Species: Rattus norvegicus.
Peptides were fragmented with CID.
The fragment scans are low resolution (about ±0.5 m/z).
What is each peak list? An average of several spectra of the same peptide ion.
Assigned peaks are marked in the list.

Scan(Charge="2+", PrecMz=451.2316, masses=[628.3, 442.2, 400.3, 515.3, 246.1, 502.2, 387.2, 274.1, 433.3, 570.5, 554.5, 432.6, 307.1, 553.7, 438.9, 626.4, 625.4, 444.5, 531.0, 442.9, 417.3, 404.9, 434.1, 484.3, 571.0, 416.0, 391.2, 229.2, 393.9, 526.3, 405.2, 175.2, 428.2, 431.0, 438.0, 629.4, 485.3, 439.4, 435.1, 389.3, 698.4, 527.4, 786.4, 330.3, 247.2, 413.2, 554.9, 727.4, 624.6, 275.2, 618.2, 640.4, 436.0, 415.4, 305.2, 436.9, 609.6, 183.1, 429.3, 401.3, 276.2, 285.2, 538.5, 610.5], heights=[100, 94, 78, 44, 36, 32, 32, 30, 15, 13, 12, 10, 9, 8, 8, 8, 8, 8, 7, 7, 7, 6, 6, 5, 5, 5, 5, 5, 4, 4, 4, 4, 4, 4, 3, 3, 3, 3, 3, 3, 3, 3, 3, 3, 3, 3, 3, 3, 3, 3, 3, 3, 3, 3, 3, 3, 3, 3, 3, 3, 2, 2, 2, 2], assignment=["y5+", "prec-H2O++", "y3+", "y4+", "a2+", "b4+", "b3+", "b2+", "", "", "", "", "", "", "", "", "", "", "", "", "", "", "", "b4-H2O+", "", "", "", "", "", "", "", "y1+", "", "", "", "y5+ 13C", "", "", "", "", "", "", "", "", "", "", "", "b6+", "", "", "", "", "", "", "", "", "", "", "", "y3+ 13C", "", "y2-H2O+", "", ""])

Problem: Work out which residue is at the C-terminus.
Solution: Arginine (R).

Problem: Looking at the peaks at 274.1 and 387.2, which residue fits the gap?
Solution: The gap amounts to 113.1; the matching residue is leucine or isoleucine (L/I) at residue mass 113.1.

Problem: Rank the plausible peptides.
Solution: C[+57.0215]LLDPQR
Estimated confidence: high, 95%

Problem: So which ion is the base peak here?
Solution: m/z 628.3 is identified as y5+, representing the last 5 residues (LDPQR), charge 1+.

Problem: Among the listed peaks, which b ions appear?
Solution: b2, b3, b4 and b6.

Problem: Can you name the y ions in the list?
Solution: y1, y3, y4 and y5.